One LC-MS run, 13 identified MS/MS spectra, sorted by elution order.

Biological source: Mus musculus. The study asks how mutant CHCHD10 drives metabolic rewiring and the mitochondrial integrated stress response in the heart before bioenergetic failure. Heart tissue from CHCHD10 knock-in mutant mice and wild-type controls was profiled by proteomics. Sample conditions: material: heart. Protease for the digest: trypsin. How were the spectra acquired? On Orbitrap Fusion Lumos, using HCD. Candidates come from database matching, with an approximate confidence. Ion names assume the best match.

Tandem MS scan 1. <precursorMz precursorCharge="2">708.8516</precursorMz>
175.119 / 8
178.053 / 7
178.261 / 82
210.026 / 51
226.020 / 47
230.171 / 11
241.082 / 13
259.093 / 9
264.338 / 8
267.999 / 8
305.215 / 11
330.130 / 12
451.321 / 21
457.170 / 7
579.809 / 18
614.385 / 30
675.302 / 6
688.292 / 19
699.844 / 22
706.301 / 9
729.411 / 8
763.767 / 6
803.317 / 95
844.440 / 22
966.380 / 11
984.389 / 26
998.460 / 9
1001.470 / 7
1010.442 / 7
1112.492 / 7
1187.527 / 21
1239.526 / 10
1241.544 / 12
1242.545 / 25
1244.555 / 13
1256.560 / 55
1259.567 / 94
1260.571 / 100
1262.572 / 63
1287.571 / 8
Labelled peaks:
451.32  y1
614.39  y2
729.41  y3
844.44  y4
579.81  y7^2+
259.09  b2
330.13  b3
688.29  b6
803.32  b7
966.38  b8
241.08  b2-H2O
699.84  p-H2O^2+
305.22  intact tag
Proposed sequence: [Acetyl]-SEASRDDYK[TMTpro], 0.99
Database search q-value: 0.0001
Stretches of unproven order: S1-E2, S4-R5

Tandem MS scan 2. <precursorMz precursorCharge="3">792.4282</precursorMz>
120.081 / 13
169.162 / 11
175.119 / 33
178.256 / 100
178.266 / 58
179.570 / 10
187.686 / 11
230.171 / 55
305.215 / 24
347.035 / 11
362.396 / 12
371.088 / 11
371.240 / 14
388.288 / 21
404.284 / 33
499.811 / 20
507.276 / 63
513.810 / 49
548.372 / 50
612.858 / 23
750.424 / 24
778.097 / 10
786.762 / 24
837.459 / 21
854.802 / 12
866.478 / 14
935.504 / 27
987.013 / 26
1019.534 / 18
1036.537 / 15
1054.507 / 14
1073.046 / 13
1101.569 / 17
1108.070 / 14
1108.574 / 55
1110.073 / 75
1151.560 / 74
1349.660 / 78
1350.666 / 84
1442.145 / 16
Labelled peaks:
175.12  y1
371.24  y3
750.42  y8
837.46  y9
1054.51  y11
1151.56  y12
1349.66  y14
507.28  b2
513.81  b4^2+
612.86  b6^2+
786.76  p-NH3^3+
305.22  intact tag
1350.67  y14 13C
Proposed sequence: [TMTpro]-SDSK[TMTpro]PTPGC[Carbamidomethyl]SGPGPAPVR, 0.90
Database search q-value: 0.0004
Stretches of unproven order: S1-D2, S3-K4, P5-T6, G8-C9, G11-A15, P16-V17

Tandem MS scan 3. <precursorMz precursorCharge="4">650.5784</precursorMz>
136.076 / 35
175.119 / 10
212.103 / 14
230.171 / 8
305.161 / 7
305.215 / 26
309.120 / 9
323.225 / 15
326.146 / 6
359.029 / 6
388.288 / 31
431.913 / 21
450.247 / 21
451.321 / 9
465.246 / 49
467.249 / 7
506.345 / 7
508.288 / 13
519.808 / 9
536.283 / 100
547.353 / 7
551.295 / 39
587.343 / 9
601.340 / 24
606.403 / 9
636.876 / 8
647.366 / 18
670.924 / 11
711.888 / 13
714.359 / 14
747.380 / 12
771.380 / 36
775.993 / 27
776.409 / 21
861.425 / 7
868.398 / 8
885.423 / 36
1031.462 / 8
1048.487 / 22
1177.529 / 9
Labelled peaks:
175.12  y1
450.25  y4
551.30  y5
714.36  y6
771.38  y7
885.42  y8
1048.49  y9
1177.53  y10
465.25  b1
536.28  b2
747.38  b4
861.43  b5
647.37  b6^2+
711.89  b7^2+
776.41  b8^2+
305.16  y2-NH3
868.40  y8-NH3
1031.46  y9-NH3
508.29  a2
212.10  int. PN
326.15  int. PNN
547.35  int. NK[TMTpro]
136.08  Y immonium
305.22  intact tag
Proposed sequence: [TMTpro]-C[Carbamidomethyl]APNNK[TMTpro]EEYNGYTGAFR, 0.99
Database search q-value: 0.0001
Stretches of unproven order: P3-N4, G14-F16

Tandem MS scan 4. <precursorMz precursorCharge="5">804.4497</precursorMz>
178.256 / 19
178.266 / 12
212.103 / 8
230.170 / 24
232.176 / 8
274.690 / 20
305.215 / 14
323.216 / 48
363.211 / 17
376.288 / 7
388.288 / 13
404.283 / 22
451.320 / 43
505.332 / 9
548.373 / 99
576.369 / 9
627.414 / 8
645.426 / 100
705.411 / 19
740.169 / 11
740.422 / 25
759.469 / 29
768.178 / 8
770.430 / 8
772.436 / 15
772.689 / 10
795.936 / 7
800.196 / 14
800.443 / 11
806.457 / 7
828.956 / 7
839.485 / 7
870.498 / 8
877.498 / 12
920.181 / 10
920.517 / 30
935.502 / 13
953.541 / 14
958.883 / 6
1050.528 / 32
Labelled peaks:
451.32  y1
548.37  y2
274.69  y2^2+
645.43  y3
323.22  y3^2+
759.47  y4
404.28  b1
505.33  b2
576.37  b3
705.41  b4
806.46  b5
935.50  b6
920.52  b12^2+
627.41  y3-H2O
870.50  y5-NH3
376.29  a1
212.10  int. NP
305.22  intact tag
Proposed sequence: [TMTpro]-VTAETENGK[TMTpro]TVTIK[TMTpro]EDQVM[Oxidation]QQNPPK[TMTpro], 0.90
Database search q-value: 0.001
Stretches of unproven order: N7-T12, I13-Q21

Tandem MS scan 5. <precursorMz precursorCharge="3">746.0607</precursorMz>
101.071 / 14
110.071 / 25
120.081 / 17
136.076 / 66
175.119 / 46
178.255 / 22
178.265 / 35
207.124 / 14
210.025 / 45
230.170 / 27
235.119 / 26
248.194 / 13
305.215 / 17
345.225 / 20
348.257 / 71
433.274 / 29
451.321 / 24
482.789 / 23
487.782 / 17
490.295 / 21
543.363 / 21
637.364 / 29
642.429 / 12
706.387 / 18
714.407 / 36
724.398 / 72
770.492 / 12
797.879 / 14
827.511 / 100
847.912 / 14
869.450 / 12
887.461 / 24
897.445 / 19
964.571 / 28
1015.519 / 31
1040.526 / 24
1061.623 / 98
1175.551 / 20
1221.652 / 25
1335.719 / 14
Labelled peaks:
175.12  y1
345.23  y3
543.36  y5
642.43  y6
770.49  y7
827.51  y8
964.57  y9
482.79  y9^2+
1061.62  y10
1221.65  y11
433.27  b1
490.30  b2
637.36  b3
724.40  b4
887.46  b5
1015.52  b6
1175.55  b7
797.88  b11^2+
706.39  b4-H2O
869.45  b5-H2O
207.12  int. PH-CO
235.12  int. PH
101.07  Q immonium
110.07  H immonium
120.08  F immonium
136.08  Y immonium
305.22  intact tag
Proposed sequence: [TMTpro]-QGFSYQC[Carbamidomethyl]PHGQVVVAVR, 0.99
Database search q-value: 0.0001
Stretches of unproven order: A15-V16

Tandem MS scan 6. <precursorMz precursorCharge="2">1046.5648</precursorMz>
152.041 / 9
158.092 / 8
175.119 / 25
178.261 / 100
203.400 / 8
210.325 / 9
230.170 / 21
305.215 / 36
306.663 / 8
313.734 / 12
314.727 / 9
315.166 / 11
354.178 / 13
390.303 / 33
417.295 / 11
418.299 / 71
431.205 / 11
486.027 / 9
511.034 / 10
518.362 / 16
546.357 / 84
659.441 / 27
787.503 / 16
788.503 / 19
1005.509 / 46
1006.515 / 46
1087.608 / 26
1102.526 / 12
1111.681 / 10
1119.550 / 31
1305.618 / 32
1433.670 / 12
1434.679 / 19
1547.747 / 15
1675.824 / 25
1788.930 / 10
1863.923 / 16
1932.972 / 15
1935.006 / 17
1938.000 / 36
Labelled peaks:
175.12  y1
1005.51  y9
1119.55  y10
1305.62  y12
1433.67  y13
418.30  b1
546.36  b2
659.44  b3
787.50  b4
1087.61  b7
158.09  y1-NH3
1102.53  y10-NH3
390.30  a1
518.36  a2
315.17  int. QSV
354.18  int. PGAQ
305.22  intact tag
1006.52  y9 13C
1434.68  y13 13C
Proposed sequence: [TMTpro]-LQIQGENPGAQSVQYR, 0.90
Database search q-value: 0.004
Stretches of unproven order: G5-E6, P8-Y15

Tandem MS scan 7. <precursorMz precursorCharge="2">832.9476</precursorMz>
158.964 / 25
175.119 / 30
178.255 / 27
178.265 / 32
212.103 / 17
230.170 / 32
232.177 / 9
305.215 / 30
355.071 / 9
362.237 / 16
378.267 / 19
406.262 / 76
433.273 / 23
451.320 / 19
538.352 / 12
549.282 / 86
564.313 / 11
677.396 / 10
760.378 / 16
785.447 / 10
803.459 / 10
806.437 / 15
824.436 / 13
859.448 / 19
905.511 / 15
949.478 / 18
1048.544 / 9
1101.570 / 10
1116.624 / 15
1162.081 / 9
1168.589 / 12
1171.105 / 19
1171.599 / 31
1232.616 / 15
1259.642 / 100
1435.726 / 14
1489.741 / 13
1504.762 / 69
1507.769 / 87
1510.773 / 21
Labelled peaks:
175.12  y1
549.28  y4
760.38  y6
859.45  y7
1101.57  y9
1232.62  y10
433.27  b1
564.31  b2
677.40  b3
806.44  b4
905.51  b5
824.44  p-NH3^2+
305.22  intact tag
Proposed sequence: [TMTpro]-QMIEVPNC[Carbamidomethyl]ITR, 0.99
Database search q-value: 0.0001
Stretches of unproven order: P6-N7, C8-T10

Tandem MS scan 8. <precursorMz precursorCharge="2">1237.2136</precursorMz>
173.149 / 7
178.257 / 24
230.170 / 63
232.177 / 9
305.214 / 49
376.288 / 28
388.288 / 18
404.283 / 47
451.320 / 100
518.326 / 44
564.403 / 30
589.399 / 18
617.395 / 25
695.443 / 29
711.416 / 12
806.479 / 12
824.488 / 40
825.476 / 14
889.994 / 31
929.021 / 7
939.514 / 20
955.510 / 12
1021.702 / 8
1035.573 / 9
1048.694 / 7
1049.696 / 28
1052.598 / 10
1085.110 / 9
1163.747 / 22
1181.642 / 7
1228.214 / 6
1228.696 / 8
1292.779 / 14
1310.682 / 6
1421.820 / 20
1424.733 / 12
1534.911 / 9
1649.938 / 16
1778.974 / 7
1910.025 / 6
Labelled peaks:
451.32  y1
564.40  y2
695.44  y3
824.49  y4
939.51  y5
1052.60  y6
1181.64  y7
1310.68  y8
1424.73  y9
929.02  y10^2+
1035.57  y12^2+
404.28  b1
518.33  b2
617.40  b3
1049.70  b4
1163.75  b5
1292.78  b6
1421.82  b7
711.42  b7^2+
1534.91  b8
1649.94  b9
825.48  b9^2+
1778.97  b10
889.99  b10^2+
1910.03  b11
955.51  b11^2+
806.48  y4-H2O
376.29  a1
589.40  a3
1021.70  a4
1228.21  p-H2O^2+
1228.70  p-NH3^2+
305.21  intact tag
Proposed sequence: [TMTpro]-VNVK[TMTpro]NEEIDEMIK[TMTpro], 0.99
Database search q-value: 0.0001
Stretches of unproven order: none

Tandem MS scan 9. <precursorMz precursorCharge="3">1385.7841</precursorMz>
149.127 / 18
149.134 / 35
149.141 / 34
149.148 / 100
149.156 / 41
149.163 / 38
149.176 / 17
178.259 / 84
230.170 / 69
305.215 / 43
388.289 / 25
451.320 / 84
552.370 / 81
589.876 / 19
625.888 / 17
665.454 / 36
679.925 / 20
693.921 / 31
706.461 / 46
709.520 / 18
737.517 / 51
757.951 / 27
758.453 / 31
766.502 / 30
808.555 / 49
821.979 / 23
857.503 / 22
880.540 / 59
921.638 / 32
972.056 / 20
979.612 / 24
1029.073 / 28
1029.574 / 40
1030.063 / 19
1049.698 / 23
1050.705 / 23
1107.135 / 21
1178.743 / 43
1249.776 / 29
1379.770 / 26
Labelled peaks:
451.32  y1
737.52  b1
808.56  b2
921.64  b3
1049.70  b4
1178.74  b5
589.88  b5^2+
1249.78  b6
693.92  b7^2+
757.95  b8^2+
821.98  b9^2+
709.52  a1
1379.77  p-H2O^3+
305.22  intact tag
758.45  b8^2+ 13C
1050.71  b4 13C
Proposed sequence: [TMTpro]-K[TMTpro]ALQEAHQQTLDDLQAEEDK[TMTpro]VNSLSK[TMTpro], 0.90
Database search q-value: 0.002
Stretches of unproven order: T10-S25

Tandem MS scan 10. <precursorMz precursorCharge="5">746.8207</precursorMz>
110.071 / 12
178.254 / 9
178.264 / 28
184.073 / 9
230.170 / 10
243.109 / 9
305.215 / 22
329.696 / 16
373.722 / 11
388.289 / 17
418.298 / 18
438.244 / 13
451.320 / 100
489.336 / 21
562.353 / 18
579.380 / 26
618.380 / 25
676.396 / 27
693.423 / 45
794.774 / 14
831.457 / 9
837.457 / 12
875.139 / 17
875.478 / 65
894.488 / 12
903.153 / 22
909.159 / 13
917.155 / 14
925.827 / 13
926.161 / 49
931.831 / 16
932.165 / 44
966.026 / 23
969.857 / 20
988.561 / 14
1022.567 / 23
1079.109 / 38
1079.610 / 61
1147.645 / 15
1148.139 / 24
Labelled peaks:
451.32  y1
579.38  y2
693.42  y3
676.40  y15^3+
418.30  b1
489.34  b2
618.38  b3
875.48  b5
988.56  b6
966.03  b14^2+
1022.57  b15^2+
1079.11  b16^2+
1147.65  b17^2+
875.14  b20^3+
562.35  y2-NH3
1148.14  y17-NH3^2+
243.11  int. QN
110.07  H immonium
305.22  intact tag
1079.61  b16^2+ 13C
Proposed sequence: [TMTpro]-LAEQELIETSERVQLLHSQNTSLINQK[TMTpro], 0.99
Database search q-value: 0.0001
Stretches of unproven order: Q4-E5, I7-R12, V13-Q14, S18-N20, T21-I24

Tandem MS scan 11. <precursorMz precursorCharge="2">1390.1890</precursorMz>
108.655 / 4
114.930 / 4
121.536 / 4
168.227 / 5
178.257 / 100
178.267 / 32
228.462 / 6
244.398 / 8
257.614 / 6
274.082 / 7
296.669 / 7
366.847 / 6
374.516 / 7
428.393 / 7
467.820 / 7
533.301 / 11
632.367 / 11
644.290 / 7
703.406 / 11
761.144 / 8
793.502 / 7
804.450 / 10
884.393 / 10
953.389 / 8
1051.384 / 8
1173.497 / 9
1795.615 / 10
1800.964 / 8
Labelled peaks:
884.39  y7
533.30  b2
632.37  b3
703.41  b4
804.45  b5
Proposed sequence: [TMTpro]-NNVATLVFTQVDSSDSGEYIC[Carbamidomethyl]R, 0.90
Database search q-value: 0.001
Stretches of unproven order: N1-N2, L6-D15, S16-R22

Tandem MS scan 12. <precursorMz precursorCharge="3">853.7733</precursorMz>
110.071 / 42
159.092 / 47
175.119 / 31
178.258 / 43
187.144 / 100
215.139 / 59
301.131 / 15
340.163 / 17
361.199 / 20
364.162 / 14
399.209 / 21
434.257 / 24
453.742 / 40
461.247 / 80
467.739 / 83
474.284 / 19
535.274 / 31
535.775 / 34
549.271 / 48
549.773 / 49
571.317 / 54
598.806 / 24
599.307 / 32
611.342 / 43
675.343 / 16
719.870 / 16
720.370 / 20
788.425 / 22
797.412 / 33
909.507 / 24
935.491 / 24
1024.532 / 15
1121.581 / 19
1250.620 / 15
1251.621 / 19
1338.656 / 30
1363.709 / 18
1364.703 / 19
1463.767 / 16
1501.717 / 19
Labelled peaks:
175.12  y1
461.25  y5
675.34  y7
788.43  y8
935.49  y9
1121.58  y10
1250.62  y11
1363.71  y12
434.26  b1
571.32  b2
797.41  b4
399.21  b4^2+
467.74  b5^2+
549.27  b6^2+
598.81  b7^2+
719.87  b9^2+
301.13  int. HY
364.16  int. HPE
110.07  H immonium
159.09  W immonium
549.77  b6^2+ 13C
599.31  b7^2+ 13C
720.37  b9^2+ 13C
1251.62  y11 13C
1364.70  y12 13C
Proposed sequence: [TMTpro]-EHPEHYVLEWFLVDGTGAR, 0.99
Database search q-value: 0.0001
Stretches of unproven order: P3-E4, V13-D14, G15-A18

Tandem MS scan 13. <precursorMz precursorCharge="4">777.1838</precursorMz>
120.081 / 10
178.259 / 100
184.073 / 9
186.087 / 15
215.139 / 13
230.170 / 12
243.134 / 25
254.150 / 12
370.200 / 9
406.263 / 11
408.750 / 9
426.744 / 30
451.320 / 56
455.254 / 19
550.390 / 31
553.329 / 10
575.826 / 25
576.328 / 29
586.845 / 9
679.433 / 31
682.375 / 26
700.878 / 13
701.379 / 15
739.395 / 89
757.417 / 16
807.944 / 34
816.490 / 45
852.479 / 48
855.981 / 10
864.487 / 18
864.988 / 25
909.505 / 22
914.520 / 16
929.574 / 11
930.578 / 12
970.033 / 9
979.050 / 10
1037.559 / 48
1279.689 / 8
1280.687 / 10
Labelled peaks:
451.32  y1
550.39  y2
679.43  y3
816.49  y4
408.75  y4^2+
929.57  y5
700.88  y9^2+
757.42  y10^2+
807.94  y11^2+
864.49  y12^2+
406.26  b1
553.33  b2
682.38  b3
739.40  b4
852.48  b5
909.51  b6
1037.56  b7
1279.69  b9
855.98  y12-NH3^2+
970.03  y14-NH3^2+
186.09  int. GQ
215.14  int. LT
243.13  int. LE
120.08  F immonium
701.38  y9^2+ 13C
864.99  y12^2+ 13C
930.58  y5 13C
1280.69  b9 13C
Proposed sequence: [TMTpro]-TFEGLGQLEVLTLNDNQIHEVK[TMTpro], 0.99
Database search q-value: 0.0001
Stretches of unproven order: L8-E9, N14-Q17